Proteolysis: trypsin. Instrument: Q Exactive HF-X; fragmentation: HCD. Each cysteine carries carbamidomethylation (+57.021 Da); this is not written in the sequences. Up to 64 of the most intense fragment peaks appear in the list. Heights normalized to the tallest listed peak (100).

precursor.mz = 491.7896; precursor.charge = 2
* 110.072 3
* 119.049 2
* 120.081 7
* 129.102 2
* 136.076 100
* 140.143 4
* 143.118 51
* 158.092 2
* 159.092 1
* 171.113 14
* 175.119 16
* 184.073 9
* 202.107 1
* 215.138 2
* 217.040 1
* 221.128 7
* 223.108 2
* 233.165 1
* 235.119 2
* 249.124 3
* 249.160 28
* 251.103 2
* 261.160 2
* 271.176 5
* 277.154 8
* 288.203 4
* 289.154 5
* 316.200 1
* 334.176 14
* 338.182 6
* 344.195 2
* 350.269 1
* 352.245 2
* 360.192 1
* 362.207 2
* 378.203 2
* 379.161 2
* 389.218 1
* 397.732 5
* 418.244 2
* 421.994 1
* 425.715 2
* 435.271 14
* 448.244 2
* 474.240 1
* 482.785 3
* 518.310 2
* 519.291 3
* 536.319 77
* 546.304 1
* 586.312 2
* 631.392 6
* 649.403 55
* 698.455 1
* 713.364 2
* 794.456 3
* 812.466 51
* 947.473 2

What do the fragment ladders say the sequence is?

Precursor m/z 491.7896 at 2+ works out to 981.565 Da neutral mass.

y series, read from the C-terminus, beginning at water plus a proton (19.018):
y1 175.119: +156.101 = R
y2 288.203: +113.084 = L/I
y3 435.271: +147.068 = F
y4 536.319: +101.048 = T
y5 649.403: +113.084 = L/I
y6 812.466: +163.063 = Y
What remains between the final y ion and the whole peptide (MH+)? 170.11 = a gap that fits A + V, or G + L/I (order open)

b series, N-terminal residue first, counted from a proton (1.007):
b2 171.113: +170.106 = a gap that fits A + V, or G + L/I (order open)
b3 334.176: +163.063 = Y

That gives <gap 170.106>YLTFLR; these steps do not settle the rest. L stands for leucine or isoleucine, which have the same mass.

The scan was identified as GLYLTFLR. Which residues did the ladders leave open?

GL weighs 170.106, for the gap of 170.106.
The peptide's calculated mass is 981.565 Da.

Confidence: 99%
Assignments: 175.12 y1+, 288.20 y2+, 435.27 y3+, 536.32 y4+, 649.40 y5+, 812.47 y6+, 171.11 b2+, 334.18 b3+, 158.09 y1-NH3+, 271.18 y2-NH3+, 418.24 y3-NH3+, 518.31 y4-H2O+, 519.29 y4-NH3+, 631.39 y5-H2O+, 316.20 y5-H2O++, 794.46 y6-H2O+, 397.73 y6-H2O++, 143.12 a2+, 482.79 precursor-H2O++, 215.14 int. LT, 221.13 int. TF-CO, 233.17 int. FL-CO, 249.12 int. TF, 249.16 int. LY-CO, 261.16 int. FL, 277.15 int. LY, 344.20 int. LTF-H2O, 360.19 int. YLT-H2O, 362.21 int. LTF, 378.20 int. YLT, 120.08 imm(F), 136.08 imm(Y)